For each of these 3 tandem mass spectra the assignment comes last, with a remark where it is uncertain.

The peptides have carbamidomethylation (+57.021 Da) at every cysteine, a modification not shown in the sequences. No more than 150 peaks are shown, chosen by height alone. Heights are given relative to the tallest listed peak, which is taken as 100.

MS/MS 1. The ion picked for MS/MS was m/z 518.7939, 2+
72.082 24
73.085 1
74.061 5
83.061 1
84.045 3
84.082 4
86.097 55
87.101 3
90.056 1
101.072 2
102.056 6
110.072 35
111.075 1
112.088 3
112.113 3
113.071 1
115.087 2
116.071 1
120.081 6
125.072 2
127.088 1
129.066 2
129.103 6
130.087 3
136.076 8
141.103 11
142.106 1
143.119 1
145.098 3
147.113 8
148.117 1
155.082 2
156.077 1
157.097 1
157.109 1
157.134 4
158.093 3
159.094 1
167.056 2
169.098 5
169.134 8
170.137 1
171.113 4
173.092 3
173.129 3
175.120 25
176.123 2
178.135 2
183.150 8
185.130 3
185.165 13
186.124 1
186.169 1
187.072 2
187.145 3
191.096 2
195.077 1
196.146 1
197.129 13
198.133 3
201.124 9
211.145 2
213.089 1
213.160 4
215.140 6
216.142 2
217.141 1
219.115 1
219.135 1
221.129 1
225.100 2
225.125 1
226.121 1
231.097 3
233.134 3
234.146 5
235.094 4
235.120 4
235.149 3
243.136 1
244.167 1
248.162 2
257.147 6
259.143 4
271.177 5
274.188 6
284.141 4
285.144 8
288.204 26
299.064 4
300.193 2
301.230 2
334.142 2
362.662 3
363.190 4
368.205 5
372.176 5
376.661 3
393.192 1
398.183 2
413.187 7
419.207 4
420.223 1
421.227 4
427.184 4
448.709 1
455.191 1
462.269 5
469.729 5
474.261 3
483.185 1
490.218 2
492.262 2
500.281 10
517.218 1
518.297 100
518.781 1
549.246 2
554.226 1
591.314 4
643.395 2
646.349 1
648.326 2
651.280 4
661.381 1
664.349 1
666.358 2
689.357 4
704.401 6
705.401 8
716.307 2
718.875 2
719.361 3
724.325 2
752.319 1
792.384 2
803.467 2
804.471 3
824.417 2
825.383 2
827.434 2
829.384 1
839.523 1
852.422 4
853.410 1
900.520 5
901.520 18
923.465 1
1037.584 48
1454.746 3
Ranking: unknown

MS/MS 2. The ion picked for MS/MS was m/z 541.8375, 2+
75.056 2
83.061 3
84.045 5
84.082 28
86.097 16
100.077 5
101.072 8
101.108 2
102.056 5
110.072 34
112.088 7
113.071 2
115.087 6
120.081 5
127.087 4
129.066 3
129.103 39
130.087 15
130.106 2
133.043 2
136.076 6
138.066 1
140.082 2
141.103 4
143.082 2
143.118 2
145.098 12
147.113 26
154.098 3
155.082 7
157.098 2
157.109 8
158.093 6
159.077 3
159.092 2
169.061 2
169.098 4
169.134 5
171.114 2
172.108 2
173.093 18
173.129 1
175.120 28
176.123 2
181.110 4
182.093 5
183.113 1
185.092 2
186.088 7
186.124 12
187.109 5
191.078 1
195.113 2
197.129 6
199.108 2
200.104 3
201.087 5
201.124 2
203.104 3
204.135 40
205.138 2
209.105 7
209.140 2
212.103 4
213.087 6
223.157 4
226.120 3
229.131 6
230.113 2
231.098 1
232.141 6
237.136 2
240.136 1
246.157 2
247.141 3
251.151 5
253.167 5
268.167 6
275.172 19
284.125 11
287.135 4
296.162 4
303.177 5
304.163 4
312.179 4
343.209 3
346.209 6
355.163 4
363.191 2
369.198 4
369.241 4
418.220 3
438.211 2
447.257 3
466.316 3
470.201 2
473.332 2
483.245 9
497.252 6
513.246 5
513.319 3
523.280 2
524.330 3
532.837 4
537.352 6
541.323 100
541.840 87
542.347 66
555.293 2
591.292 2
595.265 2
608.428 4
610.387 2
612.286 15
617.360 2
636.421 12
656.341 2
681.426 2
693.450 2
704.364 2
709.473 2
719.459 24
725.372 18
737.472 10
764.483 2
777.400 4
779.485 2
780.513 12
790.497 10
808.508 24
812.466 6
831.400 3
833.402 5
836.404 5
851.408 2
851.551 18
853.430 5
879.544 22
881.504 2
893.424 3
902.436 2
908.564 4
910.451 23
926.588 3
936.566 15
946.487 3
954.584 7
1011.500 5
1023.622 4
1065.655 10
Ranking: unknown

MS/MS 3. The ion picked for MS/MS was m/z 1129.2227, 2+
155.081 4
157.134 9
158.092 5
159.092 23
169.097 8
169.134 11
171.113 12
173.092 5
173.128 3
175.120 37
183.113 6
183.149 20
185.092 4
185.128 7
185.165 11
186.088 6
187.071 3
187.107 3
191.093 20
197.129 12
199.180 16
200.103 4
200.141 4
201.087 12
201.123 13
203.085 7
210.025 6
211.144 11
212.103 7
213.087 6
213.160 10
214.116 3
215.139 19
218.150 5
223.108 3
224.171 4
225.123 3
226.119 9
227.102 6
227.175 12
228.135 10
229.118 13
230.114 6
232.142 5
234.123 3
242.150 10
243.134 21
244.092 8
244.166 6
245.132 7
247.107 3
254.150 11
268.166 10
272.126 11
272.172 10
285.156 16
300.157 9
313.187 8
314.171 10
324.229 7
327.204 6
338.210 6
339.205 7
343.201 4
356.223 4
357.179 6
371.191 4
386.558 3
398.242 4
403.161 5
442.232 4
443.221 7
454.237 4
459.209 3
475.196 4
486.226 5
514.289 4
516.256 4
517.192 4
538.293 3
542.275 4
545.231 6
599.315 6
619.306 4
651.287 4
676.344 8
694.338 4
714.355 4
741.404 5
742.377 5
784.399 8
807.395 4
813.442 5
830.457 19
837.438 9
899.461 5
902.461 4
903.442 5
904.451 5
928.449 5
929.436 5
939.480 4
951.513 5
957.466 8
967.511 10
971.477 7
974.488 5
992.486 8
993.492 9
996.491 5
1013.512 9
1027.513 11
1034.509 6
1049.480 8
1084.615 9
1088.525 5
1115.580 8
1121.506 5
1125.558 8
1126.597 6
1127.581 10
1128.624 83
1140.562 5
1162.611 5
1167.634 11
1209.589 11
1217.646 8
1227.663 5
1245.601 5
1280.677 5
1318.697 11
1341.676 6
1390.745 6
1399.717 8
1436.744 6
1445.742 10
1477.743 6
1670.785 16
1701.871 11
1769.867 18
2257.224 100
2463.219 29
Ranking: not identified

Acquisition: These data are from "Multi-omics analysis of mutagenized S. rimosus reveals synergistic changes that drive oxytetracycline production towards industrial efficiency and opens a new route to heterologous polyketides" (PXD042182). Species sampled: Streptomyces rimosus subsp. rimosus. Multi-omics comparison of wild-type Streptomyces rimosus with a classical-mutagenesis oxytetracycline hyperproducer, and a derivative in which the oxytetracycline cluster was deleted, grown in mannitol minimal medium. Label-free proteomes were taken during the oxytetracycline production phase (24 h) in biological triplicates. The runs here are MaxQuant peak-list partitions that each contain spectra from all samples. Protein digestion was performed with trypsin. MS used: Q Exactive HF. These are deconvoluted peaks, so an ion of higher charge, the precursor included, can appear at its 1+ m/z.